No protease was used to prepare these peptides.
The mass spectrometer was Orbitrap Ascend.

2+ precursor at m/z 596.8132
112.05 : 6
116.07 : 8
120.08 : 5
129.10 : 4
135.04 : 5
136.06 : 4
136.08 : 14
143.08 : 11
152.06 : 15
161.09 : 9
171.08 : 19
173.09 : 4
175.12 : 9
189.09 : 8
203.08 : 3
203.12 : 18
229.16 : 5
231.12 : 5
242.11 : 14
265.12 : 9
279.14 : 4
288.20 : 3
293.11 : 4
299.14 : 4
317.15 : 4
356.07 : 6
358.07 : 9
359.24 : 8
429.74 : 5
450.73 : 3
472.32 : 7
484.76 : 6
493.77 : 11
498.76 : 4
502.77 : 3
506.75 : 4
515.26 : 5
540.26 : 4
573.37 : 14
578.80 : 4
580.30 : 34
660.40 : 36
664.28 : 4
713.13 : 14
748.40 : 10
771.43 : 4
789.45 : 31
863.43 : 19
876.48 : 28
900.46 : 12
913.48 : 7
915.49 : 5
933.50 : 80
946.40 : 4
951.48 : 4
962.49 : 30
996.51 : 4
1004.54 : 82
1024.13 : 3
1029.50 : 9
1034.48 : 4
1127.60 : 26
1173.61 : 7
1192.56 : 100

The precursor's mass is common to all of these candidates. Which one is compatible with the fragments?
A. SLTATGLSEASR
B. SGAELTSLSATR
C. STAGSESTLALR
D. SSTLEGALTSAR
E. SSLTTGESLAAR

C

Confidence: firm, 99%
Ion assignments: 175.12 (y1 +R), 288.20 (y2 +L), 359.24 (y3 +A), 472.32 (y4 +L), 573.37 (y5 +T), 660.40 (y6 +S), 789.45 (y7 +E), 876.48 (y8 +S), 933.50 (y9 +G), 1004.54 (y10 +A), 502.77 (y10++), 189.09 (b2 +ST), 317.15 (b4 +AG), 771.43 (y7-H2O), 429.74 (y8-H2O++), 915.49 (y9-H2O), 493.77 (y10-H2O++), 171.08 (b2-H2O), 242.11 (b3-H2O), 299.14 (b4-H2O), 161.09 (a2), 173.09 (TA internal)